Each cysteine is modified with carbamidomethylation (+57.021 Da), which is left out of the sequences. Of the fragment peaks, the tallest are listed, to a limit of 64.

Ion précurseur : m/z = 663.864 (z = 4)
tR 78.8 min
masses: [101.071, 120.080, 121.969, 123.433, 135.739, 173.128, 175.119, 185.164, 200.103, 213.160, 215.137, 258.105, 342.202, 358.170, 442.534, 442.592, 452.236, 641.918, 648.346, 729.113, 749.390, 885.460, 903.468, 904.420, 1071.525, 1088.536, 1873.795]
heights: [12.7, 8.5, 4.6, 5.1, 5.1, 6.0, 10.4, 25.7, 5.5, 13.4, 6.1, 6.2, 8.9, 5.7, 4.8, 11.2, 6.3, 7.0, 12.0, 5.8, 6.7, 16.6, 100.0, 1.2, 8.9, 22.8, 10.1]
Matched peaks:
175.119: y1 +R
648.346: y5
749.390: y6 +T
903.468: y8 +PG
452.236: y8(2+)
1088.536: y10 +GQ
213.160: b2 +IV
342.202: b3 +E
885.460: y8-H2O
1071.525: y10-NH3
185.164: a2
200.103: internal-AQ
215.137: internal-LT
258.105: internal-GEA
358.170: internal-AAQS
101.071: Imm-Q
Proposed sequence: IVEIGEAVGIIAAQSIGQPGTQLTMR
Reliability: 90%
Next best: none in contention
Formula: C115H198N32O37S
Calculated mass: 2651.4316 Da
Intensity explained: 79%
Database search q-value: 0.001
Precursor neutral mass: 2651.427 Da

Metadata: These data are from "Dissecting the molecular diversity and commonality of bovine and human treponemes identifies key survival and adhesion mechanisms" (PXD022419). Recorded for this sample: material: cell pellet. The proteins were cleaved with trypsin. The experiment used Q Exactive as its mass spectrometer.